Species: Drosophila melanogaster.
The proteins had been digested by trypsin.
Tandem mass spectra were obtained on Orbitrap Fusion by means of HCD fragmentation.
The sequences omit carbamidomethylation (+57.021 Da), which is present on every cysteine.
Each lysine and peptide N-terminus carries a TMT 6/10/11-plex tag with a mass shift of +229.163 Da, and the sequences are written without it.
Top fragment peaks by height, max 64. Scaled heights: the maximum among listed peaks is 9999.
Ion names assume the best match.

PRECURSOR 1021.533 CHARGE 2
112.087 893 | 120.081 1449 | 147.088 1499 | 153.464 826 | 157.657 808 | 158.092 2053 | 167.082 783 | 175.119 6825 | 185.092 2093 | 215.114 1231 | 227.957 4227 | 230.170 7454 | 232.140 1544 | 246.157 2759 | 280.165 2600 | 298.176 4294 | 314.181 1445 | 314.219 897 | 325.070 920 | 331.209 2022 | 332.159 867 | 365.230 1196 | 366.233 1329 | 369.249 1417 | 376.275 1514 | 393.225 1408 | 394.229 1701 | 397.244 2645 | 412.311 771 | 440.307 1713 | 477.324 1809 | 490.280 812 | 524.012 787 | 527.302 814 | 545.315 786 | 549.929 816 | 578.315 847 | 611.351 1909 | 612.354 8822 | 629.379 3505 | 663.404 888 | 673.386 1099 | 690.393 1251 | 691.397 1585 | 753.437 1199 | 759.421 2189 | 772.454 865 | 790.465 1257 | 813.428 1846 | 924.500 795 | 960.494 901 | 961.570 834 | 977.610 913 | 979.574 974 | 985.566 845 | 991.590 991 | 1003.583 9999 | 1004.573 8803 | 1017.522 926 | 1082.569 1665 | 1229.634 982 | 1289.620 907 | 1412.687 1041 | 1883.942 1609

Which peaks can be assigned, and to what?
mz,ion
120.081,imm. F
230.170,intact tag
376.275,y(1)
412.311,a(2)
440.307,b(2)
477.324,y(2)
612.354,b(4)
753.437,y(4)
813.428,b(6)
924.500,y(6)
960.494,b(7)
1017.522,b(8)
1082.569,y(8)
1229.634,y(9)
1289.620,b(11)
1412.687,y(11)-18

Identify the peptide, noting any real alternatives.
PIGDSNFGTGNFETK
Posterior probability: 99%
Other contenders: -

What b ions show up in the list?
b2, b4, b6, b7, b8 and b11.

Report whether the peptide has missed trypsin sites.
Zero missed sites.

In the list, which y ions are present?
y1, y2, y4, y6, y8 and y9.

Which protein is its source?
FI20725p1 (CG15293-RA, I7CDY4), residues 134 to 148; it is shared, with other genes numbering 2.